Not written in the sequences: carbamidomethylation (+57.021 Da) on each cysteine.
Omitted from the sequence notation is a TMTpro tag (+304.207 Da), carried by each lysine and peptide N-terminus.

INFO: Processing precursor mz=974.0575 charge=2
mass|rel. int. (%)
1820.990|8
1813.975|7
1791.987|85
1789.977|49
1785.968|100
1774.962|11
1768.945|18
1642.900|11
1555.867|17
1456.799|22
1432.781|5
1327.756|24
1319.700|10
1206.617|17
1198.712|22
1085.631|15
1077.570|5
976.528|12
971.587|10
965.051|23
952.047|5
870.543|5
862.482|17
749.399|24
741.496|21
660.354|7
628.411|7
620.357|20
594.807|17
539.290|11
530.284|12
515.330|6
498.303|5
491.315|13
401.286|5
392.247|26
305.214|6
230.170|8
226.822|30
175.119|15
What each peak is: y1 (175.119), whole tag (305.214), b1 (392.247), y3 (401.286), b2 (491.315), y4-17 (498.303), y4 (515.330), b3 (620.357), y5 (628.411), y6 (741.496), b4 (749.399), b5 (862.482), y7 (870.543), prec-18(2+) (965.051), y8 (971.587), b6 (976.528), b7 (1077.570), y9 (1085.631), y10 (1198.712), b8 (1206.617), b9 (1319.700), y11 (1327.756), b10 (1432.781), y12 (1456.799), y13 (1555.867)
First choice: SVEELNTELLNLLR
Estimated confidence: almost certain
Modified residues: only the fixed ones
Chemical formula: C79[13C]7H148N20[15N]2O28
Theoretical neutral mass: 1946.1009 Da
Mass error: -0.2 ppm
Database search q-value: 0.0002
Neutral mass: 1946.100 Da

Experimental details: The peptides come from proteins digested with trypsin. Spectra were acquired on Orbitrap Fusion Lumos.